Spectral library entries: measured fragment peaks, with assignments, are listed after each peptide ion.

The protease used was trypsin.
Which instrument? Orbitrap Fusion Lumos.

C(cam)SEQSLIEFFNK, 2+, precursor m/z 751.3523
102.0548	76	immonium E
120.0806	139	immonium F
129.0658	100	?
129.1022	218	y1-H2O
133.0429	235	a1
139.0494	65	?
147.1126	109	y1
157.0607	130	?
171.0762	86	?
175.0536	67	?
175.1195	69	?
197.1279	64	?
203.0477	63	?
215.1387	425	?
219.0803	125	?
220.0745	321	a2
225.1227	75	?
226.1180	74	?
230.0595	163	b2-H2O
240.0979	74	?
243.1332	670	?
247.0744	97	?
248.0694	321	b2
261.1544	397	y2
327.1292	79	?
333.1875	169	?
338.2059	170	?
356.2167	239	?
359.1014	294	b3-H2O
377.1122	284	b3
390.1996	84	int. IEF
394.1396	154	?
408.2240	335	y3
425.2377	65	?
446.2718	166	?
467.2514	65	?
485.2602	117	?
505.1701	64	b4
545.3403	173	?
554.2883	69	y9-H2O++
555.2911	432	y4
562.3185	88	?
666.3199	95	y5-H2O
675.4009	88	?
684.3356	403	y5
759.4537	64	?
789.4904	71	?
797.4186	334	y6
845.4862	82	?
846.4894	121	?
902.5042	484	?
903.5070	999	?
910.5042	200	y7
989.5248	60	?
997.5374	425	y8
1016.5883	823	?
1108.5646	162	y9-NH3
1122.6255	96	?
1125.5892	144	y9
1145.6326	507	?
1217.5413	59	?
1236.6150	72	y10-H2O
1254.6511	93	?
1258.7135	145	?
Match probability: 99%

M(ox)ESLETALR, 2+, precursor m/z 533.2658
102.0548	95	immonium E
110.0711	915	?
120.0803	160	?
127.0858	63	?
129.0659	273	?
129.1020	228	?
130.0863	82	?
133.0426	88	?
136.0752	60	?
138.0656	64	?
147.0766	55	?
147.1126	158	?
175.1189	273	y1
178.1346	106	?
181.0596	55	?
185.0921	123	?
195.0757	92	?
223.1552	744	?
231.1158	102	?
244.0743	196	?
249.0904	357	a2
249.1185	83	?
251.1499	702	?
259.0739	128	b2-H2O
272.0700	246	?
272.1710	474	?
277.0841	277	b2
289.1339	70	?
290.0815	65	?
290.1149	76	?
307.1424	603	?
343.1065	119	?
346.1033	152	b3-H2O
359.2405	129	y3
364.1160	113	b3
380.2079	183	?
458.1347	124	?
460.2858	431	y4
478.2415	177	?
479.1849	69	?
481.7217	136	?
502.7319	169	?
511.7356	391	?
515.2629	58	?
566.2238	210	?
571.3224	74	y5-H2O
589.3268	601	y5
591.3232	280	?
667.2687	175	?
668.2885	53	?
702.4149	443	y6
706.3494	500	?
758.3395	70	?
759.3627	87	?
771.4310	124	y7-H2O
777.3846	590	?
789.4435	999	y7
814.3379	586	?
918.4850	229	y8
927.4219	96	?
928.4617	406	?
928.4731	370	?
1001.5209	312	?
1005.4497	106	?
Match probability: 99%